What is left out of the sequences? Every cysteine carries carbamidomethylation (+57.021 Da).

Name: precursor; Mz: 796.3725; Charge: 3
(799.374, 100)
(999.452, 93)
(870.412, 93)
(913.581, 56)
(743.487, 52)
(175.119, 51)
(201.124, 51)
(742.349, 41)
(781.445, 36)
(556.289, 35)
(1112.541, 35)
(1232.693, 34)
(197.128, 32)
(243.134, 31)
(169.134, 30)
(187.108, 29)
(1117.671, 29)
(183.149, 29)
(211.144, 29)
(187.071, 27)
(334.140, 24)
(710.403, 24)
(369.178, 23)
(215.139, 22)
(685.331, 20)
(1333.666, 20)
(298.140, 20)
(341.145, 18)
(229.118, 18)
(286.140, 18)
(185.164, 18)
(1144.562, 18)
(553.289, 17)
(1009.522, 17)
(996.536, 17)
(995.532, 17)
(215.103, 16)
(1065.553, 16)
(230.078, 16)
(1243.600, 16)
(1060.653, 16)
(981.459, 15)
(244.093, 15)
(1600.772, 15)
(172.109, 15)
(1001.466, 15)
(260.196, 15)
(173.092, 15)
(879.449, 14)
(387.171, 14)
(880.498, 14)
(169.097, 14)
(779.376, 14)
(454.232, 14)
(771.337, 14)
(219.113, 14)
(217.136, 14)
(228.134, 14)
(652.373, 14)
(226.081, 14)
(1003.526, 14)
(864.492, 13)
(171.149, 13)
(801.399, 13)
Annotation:
mz,ion
175.119,y(1) +R
556.289,y(4) +YAF
685.331,y(5) +E
742.349,y(6) +G
799.374,y(7) +G
870.412,y(8) +A
999.452,y(9) +E
1112.541,y(10) +L
187.071,b(2) +DA
334.140,b(3) +F
771.337,b(8)-NH3
226.081,internal-GGE-H2O
244.093,internal-GGE
Candidate: DAFGSNPVLENMLEAGGEYAFR
Certainty: 99%
Modified residues: none
Chemical formula: C105H155N27O35S
Precursor mass error: +2.4 ppm
Source protein: Glutamate synthase [NADPH] large chain (gltB, Q1LI91)
Order taken from the database: D1-A2, G4-M12, Y19-F21

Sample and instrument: The sample was prepared from Cupriavidus metallidurans CH34. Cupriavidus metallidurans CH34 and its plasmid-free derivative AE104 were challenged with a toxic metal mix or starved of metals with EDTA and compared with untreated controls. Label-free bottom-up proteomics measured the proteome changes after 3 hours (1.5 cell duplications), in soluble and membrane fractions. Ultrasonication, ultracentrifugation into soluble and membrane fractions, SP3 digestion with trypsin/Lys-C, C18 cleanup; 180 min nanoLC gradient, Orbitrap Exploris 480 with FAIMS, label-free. Sample conditions: medium: Tris-buffered mineral salt medium with sodium gluconate. The protease here was trypsin. Recorded with HCD fragmentation (instrument: Orbitrap Exploris 480).